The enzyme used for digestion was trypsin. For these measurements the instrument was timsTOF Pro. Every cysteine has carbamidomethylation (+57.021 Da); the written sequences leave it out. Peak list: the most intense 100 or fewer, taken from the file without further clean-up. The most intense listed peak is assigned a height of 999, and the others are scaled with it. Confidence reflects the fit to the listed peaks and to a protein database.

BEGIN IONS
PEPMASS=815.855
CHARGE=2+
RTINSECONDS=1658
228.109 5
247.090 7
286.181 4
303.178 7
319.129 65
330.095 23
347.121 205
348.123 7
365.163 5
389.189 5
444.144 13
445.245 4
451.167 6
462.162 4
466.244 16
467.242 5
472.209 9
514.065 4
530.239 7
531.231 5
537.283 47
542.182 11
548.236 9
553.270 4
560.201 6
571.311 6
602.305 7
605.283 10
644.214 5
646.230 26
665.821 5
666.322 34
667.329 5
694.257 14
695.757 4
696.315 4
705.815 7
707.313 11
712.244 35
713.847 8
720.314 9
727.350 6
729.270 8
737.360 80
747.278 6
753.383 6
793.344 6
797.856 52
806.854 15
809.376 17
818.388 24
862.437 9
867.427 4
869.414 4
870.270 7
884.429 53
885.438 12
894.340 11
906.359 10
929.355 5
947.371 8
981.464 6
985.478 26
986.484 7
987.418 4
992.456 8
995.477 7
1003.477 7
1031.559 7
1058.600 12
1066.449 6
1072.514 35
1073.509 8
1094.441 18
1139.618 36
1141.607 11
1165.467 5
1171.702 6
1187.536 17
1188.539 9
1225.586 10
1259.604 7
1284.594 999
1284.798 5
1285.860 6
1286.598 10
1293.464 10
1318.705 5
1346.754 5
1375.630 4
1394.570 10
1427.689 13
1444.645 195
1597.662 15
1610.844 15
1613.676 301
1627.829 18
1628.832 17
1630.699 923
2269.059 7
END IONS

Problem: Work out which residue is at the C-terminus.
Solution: Arginine, i.e. R.

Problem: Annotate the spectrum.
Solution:
1284.594 y11
1630.699 p
347.121 b2
1444.645 y12
737.360 y6
319.129 a2
884.429 y7
537.283 y4
1072.514 y9
666.322 y5
646.230 b5
985.478 y8
1094.441 b9
1187.536 y10
466.244 y3
806.854 p-H2O²⁺
885.438 y7 iso1
894.340 b7
548.236 int PDSTF
1188.539 y10 iso1
1073.509 y9 iso1
729.270 b6-H2O
947.371 b8-H2O
986.484 y8 iso1
348.123 b2 iso1
303.178 y2
747.278 b6
667.329 y5 iso1
1165.467 b10

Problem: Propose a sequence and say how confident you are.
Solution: WCPDSTFAEAYQR, secure, 99%

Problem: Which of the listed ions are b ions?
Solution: b2, b5, b6, b7, b9 and b10.

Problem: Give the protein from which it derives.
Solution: EGF-like domain-containing protein (AM588_10000758, A0A0W8CLE3), residues 589 to 601 (other genes whose proteins hold it: 2).

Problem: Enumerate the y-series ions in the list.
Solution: y2, y3, y4, y5, y6, y7, y8, y9, y10, y11 and y12.